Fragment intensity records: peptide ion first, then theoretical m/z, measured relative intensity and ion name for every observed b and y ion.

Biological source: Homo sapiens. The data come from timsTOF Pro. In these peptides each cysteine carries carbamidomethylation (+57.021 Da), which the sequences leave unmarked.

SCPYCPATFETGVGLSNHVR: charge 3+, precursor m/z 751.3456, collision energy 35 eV
    248.070	884 (b2)
    391.717	445 (y7(2+))
    411.246	425 (y3)
    508.186	390 (b4)
    525.289	671 (y4)
    584.807	671 (y11(2+))
    612.321	390 (y5)
    658.341	671 (y12(2+))
    668.217	411 (b5)
    708.865	534 (y13(2+))
    725.405	171 (y6)
    744.384	637 (y14(2+))
    782.427	596 (y7)
    792.910	993 (y15(2+))
    836.307	315 (b7)
    872.925	1000 (y16(2+))
    881.495	384 (y8)
    938.517	678 (y9)
    954.457	726 (y17(2+))
    1002.983	733 (y18(2+))
    1039.459	390 (b19(2+))
    1039.564	356 (y10)
    1084.423	390 (b9)
    1168.607	774 (y11)
    1315.675	322 (y12)

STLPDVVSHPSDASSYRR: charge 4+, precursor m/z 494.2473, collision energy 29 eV
    370.196	494 (y6(2+))
    494.283	335 (y3)
    519.752	382 (y9(2+))
    581.315	400 (y4)
    588.281	688 (y10(2+))
    618.299	512 (b12(2+))
    631.797	1000 (y11(2+))
    681.331	323 (y12(2+))
    730.866	371 (y13(2+))
    739.385	247 (y6)
    788.379	682 (y14(2+))
    836.906	653 (y15(2+))
    941.444	206 (y8)
    1038.496	347 (y9)

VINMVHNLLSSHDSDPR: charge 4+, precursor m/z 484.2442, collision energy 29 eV
    272.172	893 (y2)
    450.694	764 (y8(2+))
    474.231	828 (y4)
    557.312	753 (b5)
    589.258	516 (y5)
    726.317	1000 (y6)
    813.349	269 (y7)
    1013.465	194 (y9)
    1240.592	473 (y11)